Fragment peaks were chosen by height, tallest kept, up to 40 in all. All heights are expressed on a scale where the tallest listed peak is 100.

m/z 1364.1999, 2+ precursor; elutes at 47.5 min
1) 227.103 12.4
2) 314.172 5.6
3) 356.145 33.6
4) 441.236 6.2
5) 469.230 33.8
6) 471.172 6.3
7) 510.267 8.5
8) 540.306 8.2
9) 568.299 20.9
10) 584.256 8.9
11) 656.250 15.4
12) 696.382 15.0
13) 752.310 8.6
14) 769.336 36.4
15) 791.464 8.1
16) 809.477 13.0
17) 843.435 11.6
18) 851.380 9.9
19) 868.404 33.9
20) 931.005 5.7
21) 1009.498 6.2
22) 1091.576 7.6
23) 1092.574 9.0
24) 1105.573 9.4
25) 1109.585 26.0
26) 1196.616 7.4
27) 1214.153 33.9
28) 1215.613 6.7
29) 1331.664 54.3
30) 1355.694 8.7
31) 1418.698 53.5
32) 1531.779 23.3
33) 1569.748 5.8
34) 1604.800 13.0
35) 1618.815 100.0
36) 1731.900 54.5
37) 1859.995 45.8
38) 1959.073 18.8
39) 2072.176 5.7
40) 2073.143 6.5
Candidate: NADPEELVKISLSPEYVFSVSTFR (confidence 0.99)
PTMs: none
Calculated mass: 2726.3803 Da
Precursor mass error: +1.8 ppm
Cleavages seen: 12 of 23
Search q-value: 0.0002
Observed mass: 2726.385 Da
Stretches of unproven order: N1-D3, P4-E6, P14-E15, Y16-V17, F18-V20, S21-R24
Assigned peaks: 227.103 internal-PE, 356.145 internal-PEE, 469.230 internal-PEEL, 471.172 internal-DPEE, 510.267 y4, 568.299 internal-PEELV, 656.250 b6, 752.310 b7-NH3, 769.336 b7, 843.435 y7, 851.380 b8-NH3, 868.404 b8, 1091.576 b10-H2O, 1092.574 b10-H2O 13C, 1105.573 y9, 1109.585 b10, 1196.616 b11, 1214.153 y21++, 1331.664 y11, 1355.694 precursor-NH3++, 1418.698 y12, 1531.779 y13, 1618.815 y14, 1731.900 y15, 1859.995 y16, 1959.073 y17

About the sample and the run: This one is from Sus scrofa domesticus. Decellularized porcine heart extracellular matrix (HEM) hydrogel, used as a scaffold for engineered human cardiac tissues, was profiled by bottom-up proteomics. The design tests reproducibility across production batches from one donor (A#1–A#3) and across different donor hearts (A, B, C). Experimental condition: material: decellularized heart extracellular matrix hydrogel. Proteolysis: trypsin. How were the spectra acquired? On Q Exactive HF, using HCD.